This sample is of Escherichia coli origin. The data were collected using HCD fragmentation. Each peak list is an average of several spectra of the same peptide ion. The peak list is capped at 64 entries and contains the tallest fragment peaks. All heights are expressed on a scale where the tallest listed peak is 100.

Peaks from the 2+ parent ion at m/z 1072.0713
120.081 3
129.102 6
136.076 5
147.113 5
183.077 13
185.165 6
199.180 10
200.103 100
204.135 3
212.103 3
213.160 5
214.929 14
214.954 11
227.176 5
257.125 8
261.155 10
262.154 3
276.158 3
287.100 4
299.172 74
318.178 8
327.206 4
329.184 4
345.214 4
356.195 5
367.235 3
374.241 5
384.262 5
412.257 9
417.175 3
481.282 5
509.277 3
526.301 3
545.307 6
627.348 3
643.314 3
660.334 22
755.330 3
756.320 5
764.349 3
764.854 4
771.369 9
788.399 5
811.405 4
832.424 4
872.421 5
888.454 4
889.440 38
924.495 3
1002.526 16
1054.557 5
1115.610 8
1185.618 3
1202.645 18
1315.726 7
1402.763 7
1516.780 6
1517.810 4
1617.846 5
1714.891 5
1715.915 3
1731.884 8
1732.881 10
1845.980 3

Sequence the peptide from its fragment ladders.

The precursor sits at m/z 1072.0713 with charge 2+, so the neutral mass is 2142.128 Da.

The y ladder begins at 19.018 (water plus a proton) and is read from the C-terminus:
y? 660.334: +641.316 = residues left unassigned
y? 788.399: +128.065 = Q
y? 889.440: +101.041 = T
y? 1002.526: +113.086 = L/I
y? 1115.610: +113.084 = L/I
y? 1202.645: +87.035 = S
y? 1315.726: +113.081 = L/I
y? 1402.763: +87.037 = S
y? 1617.846: +215.083 = possibly N + T, or Q + S
y? 1731.884: +114.038 = N
From the final y ion to the whole peptide (MH+): 411.25 = residues left unassigned

Here is the b series, read from the N-terminus and starting from a proton (1.007):
b2 200.103: +199.096 = possibly A + Q
b3 299.172: +99.069 = V
b4 412.257: +113.085 = L/I
b5 526.301: +114.044 = N
b6 627.348: +101.047 = T

The complement of y 1402.763 lies 114.03 from b 627.348: N

So far the sequence reads <199.096>VLNTNSLSLLTQ<641.316>, with masses in place of the unread parts. L is written for L/I.

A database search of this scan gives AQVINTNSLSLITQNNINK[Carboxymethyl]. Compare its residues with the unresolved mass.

AQ accounts for the 199.096 gap (calc. 199.096).
NNINK[Carboxymethyl] accounts for the 641.316 gap (calc. 641.313).
Calculated mass 2142.128 Da; observed 2142.128 Da.

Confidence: confident, 99%
Peak labels:
mz,ion
660.334,y5
788.399,y6
889.440,y7
1002.526,y8
1115.610,y9
1202.645,y10
1315.726,y11
1402.763,y12
1617.846,y14
1731.884,y15
200.103,b2
299.172,b3
412.257,b4
526.301,b5
627.348,b6
643.314,y5-NH3
771.369,y6-NH3
872.421,y7-NH3
1185.618,y10-NH3
183.077,b2-NH3
509.277,b5-NH3
811.405,b8-NH3
384.262,a4
185.165,int. VI-CO
199.180,int. LI-CO
213.160,int. VI
227.176,int. LI
327.206,int. VIN
329.184,int. INT
417.175,int. NTNS
1732.881,y15 M+1